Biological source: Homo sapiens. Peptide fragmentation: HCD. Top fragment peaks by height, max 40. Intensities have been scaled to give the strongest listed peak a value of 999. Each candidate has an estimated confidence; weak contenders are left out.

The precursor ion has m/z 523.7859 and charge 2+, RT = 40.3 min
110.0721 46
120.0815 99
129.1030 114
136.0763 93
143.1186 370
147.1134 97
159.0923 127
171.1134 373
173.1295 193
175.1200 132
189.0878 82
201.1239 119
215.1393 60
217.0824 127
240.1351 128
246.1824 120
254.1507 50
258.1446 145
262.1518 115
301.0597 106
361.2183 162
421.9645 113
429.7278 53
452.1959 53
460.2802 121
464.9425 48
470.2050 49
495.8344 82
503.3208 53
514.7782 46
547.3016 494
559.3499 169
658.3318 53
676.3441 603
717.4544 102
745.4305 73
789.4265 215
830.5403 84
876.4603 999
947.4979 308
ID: VASLEWVSR [0.99]
Formula: C47H75N13O14
Theoretical neutral mass: 1045.5556 Da
Matched intensity: 70%
Protein match: Forkhead box protein P3 (FOXP3, Q9BZS1)
Residues: 155-163
Species: Homo sapiens
Measured neutral mass: 1045.557 Da
Order not fixed by the main ion series: none
Matched peaks: {"a2+": 143.1186, "imm W": 159.0923, "b2+": 171.1134, "int. SL-CO": 173.1295, "y1+": 175.1200, "int. SL": 201.1239, "b3-H2O+": 240.1351, "b3+": 258.1446, "y2+": 262.1518, "y3+": 361.2183, "y7-H2O++": 429.7278, "precursor-H2O++": 514.7782, "y4+": 547.3016, "y5-H2O+": 658.3318, "y5+": 676.3441, "y6+": 789.4265, "y7+": 876.4603, "y8+": 947.4979}